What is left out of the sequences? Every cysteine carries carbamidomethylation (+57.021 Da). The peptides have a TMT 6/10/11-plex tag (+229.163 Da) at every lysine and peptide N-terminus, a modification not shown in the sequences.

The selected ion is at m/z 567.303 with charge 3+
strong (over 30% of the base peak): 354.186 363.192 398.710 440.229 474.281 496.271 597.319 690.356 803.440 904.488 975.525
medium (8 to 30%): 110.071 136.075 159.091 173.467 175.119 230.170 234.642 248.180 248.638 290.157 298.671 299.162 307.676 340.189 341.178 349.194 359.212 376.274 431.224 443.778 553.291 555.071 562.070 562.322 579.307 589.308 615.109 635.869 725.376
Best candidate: EHTQATLTDIWR
Posterior probability: 99%
Modified residues: only the fixed ones | Molecular formula: C72[13C]4H119N20[15N]O23 | Monoisotopic mass: 1698.8892 Da | Bonds covered: 10 of 11 | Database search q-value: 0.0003 | From protein: Actin-related protein 2/3 complex subunit 5 (CTHT_0005540, G0RY60) | Residues the ladder does not order: I10-W11
Assignments:
mz,ion
175.119,y1
474.281,y3
589.308,y4
690.356,y5
803.440,y6
904.488,y7
975.525,y8
359.212,b1
496.271,b2
248.638,b2^2+
597.319,b3
299.162,b3^2+
725.376,b4
363.192,b4^2+
398.710,b5^2+
579.307,b3-H2O
290.157,b3-H2O^2+
354.186,b4-H2O^2+
440.229,b6-H2O^2+
110.071,imm H
159.091,imm W
230.170,intact tag

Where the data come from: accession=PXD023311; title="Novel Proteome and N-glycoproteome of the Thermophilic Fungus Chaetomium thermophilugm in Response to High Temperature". In terms of species, the sample is from Thermochaetoides thermophila. Peptides were generated by digestion with trypsin. The spectra come from Q Exactive Plus, and fragmentation was by HCD.